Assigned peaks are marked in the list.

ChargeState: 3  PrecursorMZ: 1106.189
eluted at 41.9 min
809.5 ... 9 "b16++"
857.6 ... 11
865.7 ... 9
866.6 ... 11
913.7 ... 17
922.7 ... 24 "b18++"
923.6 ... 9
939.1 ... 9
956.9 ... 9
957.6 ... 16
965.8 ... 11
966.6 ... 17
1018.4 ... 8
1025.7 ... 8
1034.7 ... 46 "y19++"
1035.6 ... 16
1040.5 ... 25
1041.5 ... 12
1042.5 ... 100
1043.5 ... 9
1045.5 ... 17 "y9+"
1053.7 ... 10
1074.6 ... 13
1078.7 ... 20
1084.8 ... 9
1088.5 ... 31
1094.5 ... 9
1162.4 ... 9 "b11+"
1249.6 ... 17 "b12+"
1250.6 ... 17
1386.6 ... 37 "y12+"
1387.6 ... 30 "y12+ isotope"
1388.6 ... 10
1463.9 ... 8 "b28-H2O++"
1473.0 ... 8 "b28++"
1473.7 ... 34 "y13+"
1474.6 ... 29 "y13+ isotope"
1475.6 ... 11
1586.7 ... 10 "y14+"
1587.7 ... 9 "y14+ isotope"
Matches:
1. SVGGSEHPPQWSPN[Deamidated]GVLLSPEDEEELTAPEK, 0.80
Neutral mass: 3315.545 Da

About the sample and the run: Experimental condition: run type: standard; material: synthetic tryptic peptide pool. Mass spectrometer: Orbitrap Fusion ETD. Fragmentation method: CID. Fragment m/z values are accurate only to about 0.5. Source: synthetic peptides.